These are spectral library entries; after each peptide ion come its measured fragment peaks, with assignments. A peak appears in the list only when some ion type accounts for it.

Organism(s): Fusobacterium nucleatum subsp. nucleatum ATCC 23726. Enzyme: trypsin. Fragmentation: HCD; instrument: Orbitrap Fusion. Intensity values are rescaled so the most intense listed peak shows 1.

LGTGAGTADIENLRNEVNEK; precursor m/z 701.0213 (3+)
159.076  0.68 <int. GT>
171.112  0.47 <b2>
186.087  0.27 <int. GAG>
198.087  0.48 <int. GTG-H2O>
212.103  0.47 <int. TGA-H2O>
216.098  0.22 <int. GTG>
230.113  0.26 <int. TGA>
244.092  0.20 <int. EN>
258.144  0.56 <y2-H2O>
276.155  0.50 <y2>
287.135  0.35 <int. GTGA>
288.119  0.20 <int. TAD>
311.171  0.20 <b4-H2O>
345.140  0.36 <int. GTAD>
373.172  0.31 <y3-NH3>
382.208  0.27 <b5-H2O>
390.198  0.72 <y3>
489.266  0.29 <y4>
679.355  0.49 <y11++>
736.868  0.52 <y12++>
772.387  0.49 <y13++>
822.911  0.39 <y14++>
842.417  0.20 <y15-H2O++>
842.913  0.30 <y15-NH3++>
851.422  1.00 <y15++>
886.941  0.44 <y16++>
888.445  0.23 <y7>
915.450  0.57 <y17++>
994.489  0.21 <y19++>
1098.541  0.27 <y9-NH3>
1115.576  0.50 <y9>
1227.595  0.28 <y10-NH3>
1244.618  0.70 <y10>
1357.701  0.32 <y11>
1472.726  0.45 <y12>
1543.757  0.24 <y13>
Confidence in the match: confident

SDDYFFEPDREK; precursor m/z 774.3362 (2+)
130.086  0.07 <y1-NH3>
136.076  0.30 <imm(Y)>
147.113  0.12 <y1>
175.071  0.08 <a2>
203.066  0.27 <b2>
249.124  0.04 <int. FE-CO>
251.103  0.22 <int. DY-CO>
267.150  0.09 <int. FF-CO>
277.119  0.06 <int. FE>
279.098  0.13 <int. DY>
283.145  0.14 <int. YF-CO>
295.145  0.05 <int. FF>
300.083  0.07 <b3-H2O>
311.140  0.08 <int. YF>
318.094  1.00 <b3>
369.189  0.05 <int. PDR>
394.126  0.05 <int. DDY>
426.167  0.05 <int. DYF>
432.257  0.28 <y3>
453.163  0.24 <a4>
463.147  0.04 <b4-H2O>
481.157  0.12 <b4>
498.232  0.04 <int. EPDR>
547.284  0.04 <y4>
600.231  0.06 <a5>
626.326  0.07 <y5-H2O>
627.312  0.12 <y5-NH3>
628.226  0.05 <b5>
644.337  0.92 <y5>
755.370  0.11 <y6-H2O>
902.439  0.05 <y7-H2O>
903.430  0.05 <y7-NH3>
920.449  0.75 <y7>
1050.499  0.04 <y8-NH3>
1067.517  0.51 <y8>
1230.581  0.06 <y9>
1345.608  0.04 <y10>
Confidence in the match: confident

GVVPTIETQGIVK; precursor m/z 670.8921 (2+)
129.102  1.00 <a2>
130.086  0.25 <y1-NH3>
147.113  0.51 <y1>
157.097  0.69 <b2>
246.182  0.25 <y2>
256.166  0.18 <b3>
287.136  0.29 <int. TQG>
400.220  0.20 <int. TQGI>
416.288  0.32 <y4>
441.236  0.27 <int. PTIE>
543.316  0.59 <y10++>
544.347  0.16 <y5>
645.395  0.57 <y6>
774.438  0.76 <y7>
887.522  0.83 <y8>
988.570  0.80 <y9>
1085.623  0.94 <y10>
Confidence in the match: confident

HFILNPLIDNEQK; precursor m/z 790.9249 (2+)
147.113  0.13 <y1>
183.149  0.05 <int. PL-CO>
211.144  0.09 <int. PL>
228.134  0.06 <int. LN>
233.165  0.85 <int. FI-CO>
244.093  0.08 <int. NE>
257.140  0.67 <a2>
257.161  0.07 <y2-H2O>
261.160  0.42 <int. FI>
275.172  0.08 <y2>
285.135  1.00 <b2>
324.228  0.05 <int. PLI>
325.187  0.07 <int. LNP>
359.120  0.05 <int. DNE>
361.703  0.05 <b6++>
380.209  0.56 <b3-H2O>
386.204  0.08 <y3-H2O>
398.219  0.31 <b3>
438.271  0.06 <int. ILNP>
439.256  0.11 <int. PLID>
501.232  0.06 <y4-NH3>
511.303  0.12 <b4>
518.257  0.25 <y4>
553.298  0.07 <int. PLIDN>
616.259  0.06 <y5-NH3>
625.347  0.24 <b5>
633.285  0.23 <y5>
682.341  0.07 <int. PLIDNE>
746.370  0.11 <y6>
939.483  0.08 <y8-NH3>
956.505  0.38 <y8>
1070.550  0.11 <y9>
1183.626  0.07 <y10>
1296.717  0.08 <y11>
Confidence in the match: confident

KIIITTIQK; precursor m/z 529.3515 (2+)
129.102  1.00 <y1-H2O>
130.086  0.16 <y1-NH3>
147.113  0.30 <y1>
224.176  0.06 <b2-H2O>
242.186  0.06 <b2>
257.161  0.10 <y2-H2O>
258.145  0.14 <y2-NH3>
275.172  0.11 <y2>
327.276  0.04 <a3>
337.260  0.04 <b3-H2O>
355.270  0.04 <b3>
388.256  0.05 <y3>
429.271  0.06 <int. IITT>
489.304  0.07 <y4>
590.351  0.13 <y5>
703.436  0.13 <y6>
816.520  0.21 <y7>
929.600  0.05 <y8>
Confidence in the match: confident

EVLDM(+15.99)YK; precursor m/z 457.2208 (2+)
102.055  0.16 <a1>
129.102  0.95 <y1-H2O>
130.086  0.30 <y1-NH3>
136.076  0.96 <imm(Y)>
147.113  0.66 <y1>
201.124  1.00 <a2>
211.108  0.11 <b2-H2O>
229.119  0.27 <b2>
292.166  0.10 <y2-H2O>
310.177  0.63 <y2>
376.155  0.27 <int. LDM(+15.99)>
393.214  0.43 <y3-CH4SO>
508.241  0.68 <y4-CH4SO>
572.240  0.62 <y4>
621.325  0.67 <y5-CH4SO>
Confidence in the match: fairly confident